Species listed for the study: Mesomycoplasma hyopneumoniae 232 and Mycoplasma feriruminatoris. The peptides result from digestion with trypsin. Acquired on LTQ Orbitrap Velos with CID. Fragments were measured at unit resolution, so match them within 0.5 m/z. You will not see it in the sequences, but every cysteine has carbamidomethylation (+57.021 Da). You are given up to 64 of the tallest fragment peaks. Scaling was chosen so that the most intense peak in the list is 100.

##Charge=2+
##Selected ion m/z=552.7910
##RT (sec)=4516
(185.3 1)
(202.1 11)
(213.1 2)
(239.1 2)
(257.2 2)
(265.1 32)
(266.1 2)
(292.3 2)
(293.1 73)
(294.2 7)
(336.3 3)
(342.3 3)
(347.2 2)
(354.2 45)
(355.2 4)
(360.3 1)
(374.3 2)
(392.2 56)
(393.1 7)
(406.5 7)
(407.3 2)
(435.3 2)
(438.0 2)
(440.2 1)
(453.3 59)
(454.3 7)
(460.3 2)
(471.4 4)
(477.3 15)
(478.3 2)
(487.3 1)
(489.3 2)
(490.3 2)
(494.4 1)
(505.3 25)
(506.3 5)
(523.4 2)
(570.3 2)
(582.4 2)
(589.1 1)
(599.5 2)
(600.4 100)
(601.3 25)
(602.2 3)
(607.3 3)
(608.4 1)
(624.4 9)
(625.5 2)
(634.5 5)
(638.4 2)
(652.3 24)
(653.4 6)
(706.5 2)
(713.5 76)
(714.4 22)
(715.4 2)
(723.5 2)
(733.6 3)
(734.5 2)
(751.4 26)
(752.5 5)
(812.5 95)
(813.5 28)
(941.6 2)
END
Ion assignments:
ion	m/z
y2	257.2
a2	265.1
b2	293.1
y3-H2O	336.3
y3	354.2
y3 isotope	355.2
b3	392.2
b3 isotope	393.1
y4-H2O	435.3
y4	453.3
y4 isotope	454.3
y8^2+	471.4
a4	477.3
b4	505.3
b4 isotope	506.3
y5-H2O	582.4
y5	600.4
y5 isotope	601.3
a5	624.4
b5-H2O	634.5
b5	652.3
b5 isotope	653.4
y6	713.5
y6 isotope	714.4
a6	723.5
b6-H2O	733.6
b6	751.4
b6 isotope	752.5
y7	812.5
y7 isotope	813.5
Peptide call: YEVLFVPTH
Match probability: 99%
Mods: none
Molecular formula: C54H77N11O14
Error: +2.1 ppm
Explained intensity: 90%
Backbone bonds with an ion: 7 of 8
Source protein: Thioredoxin domain-containing protein (mhp009, Q602E1)
Protein positions: 634-642
Termini: one end was not made by the enzyme